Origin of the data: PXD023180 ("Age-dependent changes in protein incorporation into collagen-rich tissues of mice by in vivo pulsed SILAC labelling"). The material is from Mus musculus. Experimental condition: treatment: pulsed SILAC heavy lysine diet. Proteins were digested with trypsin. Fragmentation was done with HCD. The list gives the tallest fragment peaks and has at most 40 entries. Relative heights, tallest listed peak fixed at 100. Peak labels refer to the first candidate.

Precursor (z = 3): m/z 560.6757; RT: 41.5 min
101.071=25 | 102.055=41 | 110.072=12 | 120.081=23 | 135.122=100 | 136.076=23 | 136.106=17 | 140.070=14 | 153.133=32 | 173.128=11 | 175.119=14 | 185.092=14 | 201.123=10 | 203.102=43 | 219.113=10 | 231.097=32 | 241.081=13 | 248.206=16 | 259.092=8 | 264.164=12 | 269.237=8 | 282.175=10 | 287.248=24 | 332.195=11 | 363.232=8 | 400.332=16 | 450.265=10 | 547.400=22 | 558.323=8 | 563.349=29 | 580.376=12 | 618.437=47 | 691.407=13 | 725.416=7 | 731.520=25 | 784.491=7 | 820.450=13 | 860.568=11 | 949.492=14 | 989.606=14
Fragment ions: y1 +K[Label:13C(6)] 153.13; y2 +K[Label:13C(6)] 287.25; y3 +L 400.33; y4 +F 547.40; y5 +A 618.44; y6 +I 731.52; y7 +E 860.57; y8 +E 989.61; b3 +K[Label:13C(6)]VE 363.23; b4 +S 450.27; b5 +L 563.35; b5²⁺ 282.18; b6 +Q 691.41; b7 +E 820.45; b8 +E 949.49; y1-H2O 135.12; y1-NH3 136.11; y2-H2O 269.24; int(SL-CO) 173.13; int(SL) 201.12; int(AF) 219.11; int(EE-CO) 231.10; int(EE-H2O) 241.08; int(LK[Label:13C(6)]) 248.21; int(EE) 259.09; int(IAF) 332.20; immonium Q 101.07; immonium E 102.06; immonium F 120.08
Peptide candidates:
1. K[Label:13C(6)]VESLQEEIAFLK[Label:13C(6)]K[Label:13C(6)] | 99%
Mods: a heavy SILAC label on K1, a heavy SILAC label on K13 and a heavy SILAC label on K14 | Elemental formula: C58[13C]18H128N18O23 | Share of listed intensity explained: 79% | Backbone bonds with an ion: 11 of 13 | Order taken from the database: K1-E3